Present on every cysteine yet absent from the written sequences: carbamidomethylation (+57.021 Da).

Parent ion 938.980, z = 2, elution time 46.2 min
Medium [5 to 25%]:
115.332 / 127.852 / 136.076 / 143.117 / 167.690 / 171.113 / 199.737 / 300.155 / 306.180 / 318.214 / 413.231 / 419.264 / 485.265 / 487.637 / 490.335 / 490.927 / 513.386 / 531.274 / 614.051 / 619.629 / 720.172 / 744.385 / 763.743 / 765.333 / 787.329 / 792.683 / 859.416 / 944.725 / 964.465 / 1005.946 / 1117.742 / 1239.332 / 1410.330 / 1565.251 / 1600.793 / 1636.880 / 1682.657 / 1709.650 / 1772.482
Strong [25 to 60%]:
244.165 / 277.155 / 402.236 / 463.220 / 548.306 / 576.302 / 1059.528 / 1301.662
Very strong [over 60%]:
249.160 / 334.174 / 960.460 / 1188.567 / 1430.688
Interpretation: LYGIEIEVTDINDSAPK
How sure: secure, 99%
Close rivals: none
Elemental formula: C83H133N19O30
Share of listed intensity explained: 66%
Labelled peaks:
136.076	imm. Y
143.117	int. GI-CO
171.113	int. GI
244.165	y2
249.160	a2
277.155	b2
300.155	int. GIE
306.180	a3
334.174	b3
402.236	y4
463.220	int. YGIE
548.306	a5
576.302	b5
744.385	y7
859.416	y8
960.460	y9
1059.528	y10
1188.567	y11
1301.662	y12
1430.688	y13
1600.793	y15

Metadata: Recorded for this sample: run type: standard. The technique used to fragment the peptides was HCD. Sample: chemically synthesised peptides.